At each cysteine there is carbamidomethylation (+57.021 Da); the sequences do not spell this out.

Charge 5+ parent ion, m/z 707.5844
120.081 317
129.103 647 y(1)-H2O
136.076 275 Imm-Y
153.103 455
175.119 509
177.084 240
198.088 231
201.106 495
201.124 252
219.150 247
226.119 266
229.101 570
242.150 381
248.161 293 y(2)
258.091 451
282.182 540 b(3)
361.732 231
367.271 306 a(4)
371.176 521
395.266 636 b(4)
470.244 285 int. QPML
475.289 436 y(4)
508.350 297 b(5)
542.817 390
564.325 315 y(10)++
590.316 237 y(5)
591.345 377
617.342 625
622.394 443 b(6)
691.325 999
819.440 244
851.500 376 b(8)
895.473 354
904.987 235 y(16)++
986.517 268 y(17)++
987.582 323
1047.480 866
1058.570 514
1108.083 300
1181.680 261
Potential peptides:
1) IPALLNTQPMLQLEYTATDRHPQALKDVQTK (probable)
Modifications: none
Theoretical neutral mass: 3532.8712 Da
Error: +4.1 ppm
Matched intensity: 35%
Protein: Fatty acid synthase (Fasn, P19096)
Residues: 1251-1281
Neutral mass: 3532.886 Da
Order taken from the database: I1-A3, T7-Q8, P9-E14, T16-H21, P22-K26, V28-Q29, T30-K31

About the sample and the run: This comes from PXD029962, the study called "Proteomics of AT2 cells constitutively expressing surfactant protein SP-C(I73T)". The biological source of the sample is Mus musculus. AT2 cells isolated, proteins extracted by MPLEx, reduced, alkylated, trypsin digested, C18 desalted; nanoLC (70 cm C18) on Q Exactive HF-X, data-dependent HCD, label-free. Proteolysis was carried out with trypsin. Fragmentation was carried out by HCD.